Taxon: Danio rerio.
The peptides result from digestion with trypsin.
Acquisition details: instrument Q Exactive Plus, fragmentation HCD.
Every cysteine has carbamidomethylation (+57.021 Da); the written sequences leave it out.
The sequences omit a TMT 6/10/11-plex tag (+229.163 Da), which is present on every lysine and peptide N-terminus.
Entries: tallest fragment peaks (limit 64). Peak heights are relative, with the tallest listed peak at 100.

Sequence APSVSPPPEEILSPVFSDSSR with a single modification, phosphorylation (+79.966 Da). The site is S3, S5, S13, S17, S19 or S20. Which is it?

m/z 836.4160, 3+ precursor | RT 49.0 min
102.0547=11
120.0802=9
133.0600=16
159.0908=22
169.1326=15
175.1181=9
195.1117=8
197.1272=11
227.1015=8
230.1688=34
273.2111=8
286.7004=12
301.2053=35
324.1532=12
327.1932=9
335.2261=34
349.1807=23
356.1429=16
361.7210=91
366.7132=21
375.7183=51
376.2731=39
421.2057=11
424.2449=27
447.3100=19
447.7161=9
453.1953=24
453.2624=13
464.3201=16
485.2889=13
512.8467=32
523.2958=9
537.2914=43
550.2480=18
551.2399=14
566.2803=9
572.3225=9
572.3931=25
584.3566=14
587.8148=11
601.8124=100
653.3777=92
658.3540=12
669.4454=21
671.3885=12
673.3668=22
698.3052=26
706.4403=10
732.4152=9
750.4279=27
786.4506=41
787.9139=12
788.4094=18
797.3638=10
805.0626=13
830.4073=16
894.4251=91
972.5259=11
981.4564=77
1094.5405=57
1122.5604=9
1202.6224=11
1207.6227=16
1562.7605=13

The modification is placed on S5, which gives APSVS(ph)PPPEEILSPVFSDSSR. With the modification on S5 there is a fit to b3 at 485.2889 and b4 at 584.3566; with it on S3 there is not. Judged by y9 at 981.4564, y10 at 1094.5405 and y11 at 1207.6227, the fit is to S5 and not to S13. y8 at 894.4251, y9 at 981.4564 and y10 at 1094.5405 can be matched with the modification on S5, but not with it on S17.

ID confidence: firm, 99%
Ions assigned: 102.05 imm. E | 120.08 imm. F | 175.12 y1 | 230.17 cleaved tag | 273.21 a1 | 301.21 b1 | 324.15 int. PPE | 349.18 y3 | 356.14 int. PEE | 421.21 int. PPPE | 447.72 y8++ | 453.20 int. PPEE | 485.29 b3 | 550.25 int. PPPEE | 551.24 y5 | 566.28 int. PPEEI | 584.36 b4 | 653.38 b5-H3PO4 | 698.31 y6 | 750.43 b6-H3PO4 | 830.41 y15++ | 894.43 y8 | 981.46 y9 | 1094.54 y10 | 1202.62 b10-H3PO4 | 1207.62 y11 | 1562.76 y14